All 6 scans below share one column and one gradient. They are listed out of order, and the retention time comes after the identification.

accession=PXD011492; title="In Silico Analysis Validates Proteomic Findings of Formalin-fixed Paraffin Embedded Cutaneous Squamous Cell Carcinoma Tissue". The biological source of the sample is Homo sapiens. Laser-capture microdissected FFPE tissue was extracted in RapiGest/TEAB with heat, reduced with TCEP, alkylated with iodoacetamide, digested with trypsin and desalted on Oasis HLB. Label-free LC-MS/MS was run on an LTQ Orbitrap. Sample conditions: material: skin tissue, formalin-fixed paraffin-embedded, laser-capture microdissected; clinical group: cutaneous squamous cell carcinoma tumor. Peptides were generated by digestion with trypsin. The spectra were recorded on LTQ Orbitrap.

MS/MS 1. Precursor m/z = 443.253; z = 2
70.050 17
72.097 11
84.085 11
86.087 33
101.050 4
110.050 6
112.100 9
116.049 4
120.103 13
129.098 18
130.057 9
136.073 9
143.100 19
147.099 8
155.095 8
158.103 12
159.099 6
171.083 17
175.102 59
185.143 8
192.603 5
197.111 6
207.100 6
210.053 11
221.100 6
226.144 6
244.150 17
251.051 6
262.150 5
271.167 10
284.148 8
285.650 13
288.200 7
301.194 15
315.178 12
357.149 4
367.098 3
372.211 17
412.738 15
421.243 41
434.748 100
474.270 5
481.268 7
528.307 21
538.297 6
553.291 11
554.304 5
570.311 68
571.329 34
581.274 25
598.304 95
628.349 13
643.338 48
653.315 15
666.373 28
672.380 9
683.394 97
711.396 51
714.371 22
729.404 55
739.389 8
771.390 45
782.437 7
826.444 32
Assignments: 288.20 (y2), 571.33 (y4), 672.38 (y5), 729.40 (y6), 315.18 (b3), 598.30 (b5), 711.40 (b6), 554.30 (y4-NH3), 581.27 (b5-NH3), 570.31 (a5), 683.39 (a6), 434.75 (p-NH3^2)
ID: RGTPWLR (confidence 0.98)
Eluted at 53.0 min

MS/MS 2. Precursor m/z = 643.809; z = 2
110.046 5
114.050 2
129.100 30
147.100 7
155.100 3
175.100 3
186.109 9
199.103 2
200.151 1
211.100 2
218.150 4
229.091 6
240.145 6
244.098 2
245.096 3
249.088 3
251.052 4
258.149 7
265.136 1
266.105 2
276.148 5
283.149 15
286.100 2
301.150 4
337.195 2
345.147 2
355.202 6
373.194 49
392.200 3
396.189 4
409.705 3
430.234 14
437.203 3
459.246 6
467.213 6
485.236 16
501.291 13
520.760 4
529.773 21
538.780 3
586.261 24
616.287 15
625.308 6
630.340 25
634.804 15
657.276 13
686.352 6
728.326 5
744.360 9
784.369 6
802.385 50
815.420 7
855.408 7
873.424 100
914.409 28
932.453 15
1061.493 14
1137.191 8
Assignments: 276.15 (y2), 501.29 (y4), 630.34 (y5), 802.39 (y7), 873.42 (y8), 529.77 (y10^2), 286.10 (b3), 485.24 (b5), 657.28 (b7), 914.41 (b9), 129.10 (y1-H2O), 784.37 (y7-H2O), 855.41 (y8-H2O), 520.76 (y10-H2O^2), 396.19 (b4-H2O), 467.21 (b5-H2O), 634.80 (p-H2O^2), 301.15 (int(DGK))
ID: [+42.0106]-ADGKAGDEKPEK (confidence 0.99)
Eluted at 29.5 min

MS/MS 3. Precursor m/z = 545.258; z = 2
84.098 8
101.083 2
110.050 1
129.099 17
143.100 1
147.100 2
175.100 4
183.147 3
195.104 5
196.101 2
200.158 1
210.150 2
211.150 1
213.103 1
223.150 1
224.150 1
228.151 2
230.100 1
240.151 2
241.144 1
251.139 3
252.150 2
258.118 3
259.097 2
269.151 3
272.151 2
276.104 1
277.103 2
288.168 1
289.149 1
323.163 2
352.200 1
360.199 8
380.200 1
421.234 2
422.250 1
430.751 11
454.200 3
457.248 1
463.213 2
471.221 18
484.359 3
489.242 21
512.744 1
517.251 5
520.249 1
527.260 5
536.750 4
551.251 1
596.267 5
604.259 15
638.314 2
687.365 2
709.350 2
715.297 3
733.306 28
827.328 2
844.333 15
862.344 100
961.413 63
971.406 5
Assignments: 360.20 (y4), 489.24 (y5), 604.26 (y6), 733.31 (y7), 862.34 (y8), 961.41 (y9), 471.22 (y5-H2O), 715.30 (y7-H2O), 844.33 (y8-H2O), 536.75 (p-NH3^2)
ID: KVEEDEAGGR (confidence 0.99)
Eluted at 26.6 min

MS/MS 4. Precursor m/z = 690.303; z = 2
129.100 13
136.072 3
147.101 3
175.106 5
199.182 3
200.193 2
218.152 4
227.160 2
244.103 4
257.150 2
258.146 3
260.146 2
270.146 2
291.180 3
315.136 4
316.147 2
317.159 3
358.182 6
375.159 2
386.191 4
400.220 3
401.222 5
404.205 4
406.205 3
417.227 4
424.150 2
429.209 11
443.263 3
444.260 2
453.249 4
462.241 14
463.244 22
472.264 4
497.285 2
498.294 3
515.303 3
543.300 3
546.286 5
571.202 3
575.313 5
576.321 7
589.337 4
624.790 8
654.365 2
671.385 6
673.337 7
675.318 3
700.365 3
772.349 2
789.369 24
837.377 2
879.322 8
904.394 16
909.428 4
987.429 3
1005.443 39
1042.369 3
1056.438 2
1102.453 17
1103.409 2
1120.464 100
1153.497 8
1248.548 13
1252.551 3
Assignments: 546.29 (y4), 675.32 (y5), 789.37 (y6), 904.39 (y7), 1005.44 (y8), 1120.46 (y9), 1248.55 (y10), 624.79 (y10^2), 260.15 (b2), 400.22 (y3-NH3), 772.35 (y6-NH3), 386.19 (y6-H2O^2), 987.43 (y8-H2O), 1102.45 (y9-H2O)
ID: MKDTDNEEEIR (confidence 0.99)
Eluted at 38.3 min

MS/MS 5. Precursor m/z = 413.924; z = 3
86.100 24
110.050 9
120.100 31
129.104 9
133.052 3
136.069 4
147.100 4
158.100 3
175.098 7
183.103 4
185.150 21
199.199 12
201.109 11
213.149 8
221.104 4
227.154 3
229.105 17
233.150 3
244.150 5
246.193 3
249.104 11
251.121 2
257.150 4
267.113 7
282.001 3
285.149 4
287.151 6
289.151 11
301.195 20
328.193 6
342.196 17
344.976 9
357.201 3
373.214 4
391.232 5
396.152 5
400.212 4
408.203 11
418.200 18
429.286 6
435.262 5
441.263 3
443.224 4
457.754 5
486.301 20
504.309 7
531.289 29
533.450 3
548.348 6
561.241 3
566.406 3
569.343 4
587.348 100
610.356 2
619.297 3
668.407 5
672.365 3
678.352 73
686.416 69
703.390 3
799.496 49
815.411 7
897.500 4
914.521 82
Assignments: 429.29 (y4), 486.30 (y5), 587.35 (y6), 686.42 (y7), 799.50 (y8), 914.52 (y9), 441.26 (b4), 569.34 (y6-H2O), 668.41 (y7-H2O), 897.50 (y9-NH3)
ID: VLIDLVTGKGPK (confidence 0.99)
Eluted at 77.6 min

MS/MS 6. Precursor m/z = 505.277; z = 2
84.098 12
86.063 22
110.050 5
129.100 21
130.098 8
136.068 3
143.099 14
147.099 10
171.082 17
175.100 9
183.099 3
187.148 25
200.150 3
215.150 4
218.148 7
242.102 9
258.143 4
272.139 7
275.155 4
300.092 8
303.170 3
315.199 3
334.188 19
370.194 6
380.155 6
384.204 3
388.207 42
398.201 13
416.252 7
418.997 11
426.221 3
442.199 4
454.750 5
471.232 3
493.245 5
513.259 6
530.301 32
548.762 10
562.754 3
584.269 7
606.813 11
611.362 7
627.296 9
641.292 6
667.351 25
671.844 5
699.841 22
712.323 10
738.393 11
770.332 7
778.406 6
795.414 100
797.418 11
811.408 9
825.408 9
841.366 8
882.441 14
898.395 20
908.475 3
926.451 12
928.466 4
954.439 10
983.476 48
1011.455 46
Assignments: 303.17 (y3), 416.25 (y4), 530.30 (y5), 667.35 (y6), 334.19 (y6^2), 795.41 (y7), 454.75 (y8^2), 778.41 (b7), 187.15 (a2), 315.20 (a3), 493.25 (int(LQHN))
ID: TLQHNLAGR (confidence 0.98)
Eluted at 38.4 min